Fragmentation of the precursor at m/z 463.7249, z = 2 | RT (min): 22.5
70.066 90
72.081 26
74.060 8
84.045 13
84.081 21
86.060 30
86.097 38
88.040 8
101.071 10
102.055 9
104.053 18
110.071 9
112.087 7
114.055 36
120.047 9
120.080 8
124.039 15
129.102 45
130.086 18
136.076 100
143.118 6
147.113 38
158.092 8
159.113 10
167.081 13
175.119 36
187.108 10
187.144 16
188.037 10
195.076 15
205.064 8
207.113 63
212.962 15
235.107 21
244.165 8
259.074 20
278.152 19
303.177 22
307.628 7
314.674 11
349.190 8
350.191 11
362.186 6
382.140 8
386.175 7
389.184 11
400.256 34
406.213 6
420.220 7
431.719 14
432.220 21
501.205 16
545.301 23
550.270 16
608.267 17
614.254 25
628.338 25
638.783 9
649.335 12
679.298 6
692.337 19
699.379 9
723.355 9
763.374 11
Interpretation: YAM[Oxidation]LEQR
Match probability: 99%
Alternative assignments: n/a
Modifications: oxidation on M3 | Share of listed intensity explained: 38% | From protein: Xylulose kinase (XYLB, A0ABI0NLG3) | Protein's organism: Bos taurus | Neutral mass: 925.435 Da
Assignments: [(84.045, "imm. E-H2O"), (86.097, "imm. L/I"), (101.071, "imm. Q"), (102.055, "imm. E"), (104.053, "imm. M"), (112.087, "imm. R-NH3"), (136.076, "imm. Y"), (158.092, "y1-NH3"), (175.119, "y1"), (207.113, "a2"), (235.107, "b2"), (303.177, "y2"), (382.140, "b3"), (432.220, "y3"), (545.301, "y4"), (628.338, "y5-CH4SO"), (692.337, "y5"), (699.379, "y6-CH4SO"), (763.374, "y6")]

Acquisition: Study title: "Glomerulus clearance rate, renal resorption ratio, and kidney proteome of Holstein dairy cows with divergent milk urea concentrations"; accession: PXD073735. Species of origin: Bos taurus. The sample: strain: German Holstein; material: kidney cortex and medulla; medium: total mixed ration, 15% crude protein. Proteolysis was carried out with trypsin. Measurements were performed with Q Exactive HF as the instrument.